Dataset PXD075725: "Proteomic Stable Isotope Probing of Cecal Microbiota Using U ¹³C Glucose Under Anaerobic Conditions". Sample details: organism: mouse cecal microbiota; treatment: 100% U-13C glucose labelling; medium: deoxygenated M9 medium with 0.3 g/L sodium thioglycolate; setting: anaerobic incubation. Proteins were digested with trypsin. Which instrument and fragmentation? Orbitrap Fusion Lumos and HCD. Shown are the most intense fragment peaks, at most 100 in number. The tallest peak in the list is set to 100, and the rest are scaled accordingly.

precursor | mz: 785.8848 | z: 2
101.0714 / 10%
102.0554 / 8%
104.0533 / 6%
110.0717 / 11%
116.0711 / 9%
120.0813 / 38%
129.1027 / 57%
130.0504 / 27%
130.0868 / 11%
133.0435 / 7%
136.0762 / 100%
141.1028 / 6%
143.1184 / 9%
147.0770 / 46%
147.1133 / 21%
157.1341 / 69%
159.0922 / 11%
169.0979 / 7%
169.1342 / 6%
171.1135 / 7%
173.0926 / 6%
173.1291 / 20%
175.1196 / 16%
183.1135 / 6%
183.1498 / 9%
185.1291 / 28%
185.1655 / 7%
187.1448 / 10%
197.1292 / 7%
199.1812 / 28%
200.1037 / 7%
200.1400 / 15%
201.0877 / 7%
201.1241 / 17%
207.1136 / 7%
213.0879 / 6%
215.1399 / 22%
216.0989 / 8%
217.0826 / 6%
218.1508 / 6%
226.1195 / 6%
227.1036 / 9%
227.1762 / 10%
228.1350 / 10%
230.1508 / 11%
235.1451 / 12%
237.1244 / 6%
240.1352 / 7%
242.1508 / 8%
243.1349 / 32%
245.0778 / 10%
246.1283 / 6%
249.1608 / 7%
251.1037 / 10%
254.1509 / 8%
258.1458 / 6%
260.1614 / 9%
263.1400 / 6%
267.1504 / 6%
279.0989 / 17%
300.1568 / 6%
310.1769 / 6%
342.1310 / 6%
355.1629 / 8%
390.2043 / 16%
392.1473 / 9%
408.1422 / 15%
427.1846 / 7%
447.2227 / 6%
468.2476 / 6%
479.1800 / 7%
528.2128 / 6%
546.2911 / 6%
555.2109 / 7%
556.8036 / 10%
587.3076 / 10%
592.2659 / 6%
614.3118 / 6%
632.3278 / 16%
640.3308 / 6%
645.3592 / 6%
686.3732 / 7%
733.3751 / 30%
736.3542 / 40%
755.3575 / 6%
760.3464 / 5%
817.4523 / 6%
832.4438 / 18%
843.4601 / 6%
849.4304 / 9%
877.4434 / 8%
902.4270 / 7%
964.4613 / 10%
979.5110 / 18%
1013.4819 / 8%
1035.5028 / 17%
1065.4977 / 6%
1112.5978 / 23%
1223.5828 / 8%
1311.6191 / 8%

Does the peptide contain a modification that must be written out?
No.

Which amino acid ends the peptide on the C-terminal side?
Glutamine, symbol Q.

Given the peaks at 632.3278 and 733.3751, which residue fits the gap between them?
Spacing 101.0473 -> threonine (T), residue mass 101.0477.

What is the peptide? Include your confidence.
* AIYDEFVTKEDLQ: very strong

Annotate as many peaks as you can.
Q immonium: 101.0714
E immonium: 102.0554
F immonium: 120.0813
y1-NH3: 130.0504
Y immonium: 136.0762
y1: 147.0770
a2: 157.1341
b2: 185.1291
y2-H2O: 242.1508
y2-NH3: 243.1349
y2: 260.1614
DEF internal: 392.1473
YDE internal: 408.1422
YDEF internal: 555.2109
b5: 592.2659
y5-H2O: 614.3118
y5: 632.3278
y6: 733.3751
y7: 832.4438
y8: 979.5110
y10: 1223.5828
b11: 1311.6191

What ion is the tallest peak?
Ion: Y immonium. m/z: 136.0762. Corresponds to the immonium ion of tyrosine.

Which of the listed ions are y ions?
y1, y2, y5, y6, y7, y8 and y10.

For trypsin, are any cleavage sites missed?
Yes; the enzyme missed 1, after K9.

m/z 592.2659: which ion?
You are looking at b5 at m/z 592.2659, which corresponds to the first 5 residues (AIYDE), charge 1+.